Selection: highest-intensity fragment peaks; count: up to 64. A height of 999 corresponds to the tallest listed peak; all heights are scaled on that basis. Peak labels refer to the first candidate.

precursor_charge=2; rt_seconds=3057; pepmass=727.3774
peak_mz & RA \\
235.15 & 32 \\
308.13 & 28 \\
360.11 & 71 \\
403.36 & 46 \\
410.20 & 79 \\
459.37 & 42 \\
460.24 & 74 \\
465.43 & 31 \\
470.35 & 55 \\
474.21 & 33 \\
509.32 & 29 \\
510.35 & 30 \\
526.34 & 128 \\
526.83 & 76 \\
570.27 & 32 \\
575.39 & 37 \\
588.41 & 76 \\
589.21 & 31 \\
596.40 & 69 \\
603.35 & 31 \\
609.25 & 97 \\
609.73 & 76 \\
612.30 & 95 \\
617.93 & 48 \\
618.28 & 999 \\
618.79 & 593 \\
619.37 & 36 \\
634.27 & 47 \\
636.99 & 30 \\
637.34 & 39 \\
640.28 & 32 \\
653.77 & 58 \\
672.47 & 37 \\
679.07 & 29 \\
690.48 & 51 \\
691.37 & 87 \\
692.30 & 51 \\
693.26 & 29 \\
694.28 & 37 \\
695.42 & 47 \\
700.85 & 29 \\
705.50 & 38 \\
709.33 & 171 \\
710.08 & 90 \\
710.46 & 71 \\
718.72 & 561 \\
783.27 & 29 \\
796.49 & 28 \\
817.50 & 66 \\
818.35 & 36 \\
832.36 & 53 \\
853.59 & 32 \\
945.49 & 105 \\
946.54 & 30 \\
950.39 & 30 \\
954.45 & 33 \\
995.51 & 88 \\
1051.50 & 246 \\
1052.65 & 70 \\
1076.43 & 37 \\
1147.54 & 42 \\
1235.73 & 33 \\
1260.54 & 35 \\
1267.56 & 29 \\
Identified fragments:
* 360.11 = y4
* 526.34 = y11++
* 596.40 = y6
* 609.25 = y13-H2O++
* 618.28 = y13++
* 640.28 = b7-H2O
* 653.77 = y14++
* 691.37 = y7-H2O
* 709.33 = y7
* 718.72 = prec-H2O++
* 796.49 = y8
* 954.45 = y10
* 995.51 = b10
* 1051.50 = y11
* 1052.65 = y11 13C
* 1076.43 = b11-H2O
* 1235.73 = y13
Call: FAPSPTGSLHVGGAR
How sure: almost certain
PTMs: none; Molecular formula: C64H100N20O19; Calculated monoisotopic mass: 1452.7474 Da; Bond coverage: 9 of 14; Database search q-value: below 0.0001; Species: Prymnesium parvum; Neutral mass: 1452.740 Da; Stretches of unproven order: P3-S4, T6-G7, G12-R15

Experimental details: Sample origin: Prymnesium parvum. Protein digestion was performed with trypsin. These are CID spectra acquired on Orbitrap Fusion. The fragment scans are low resolution (about ±0.5 m/z).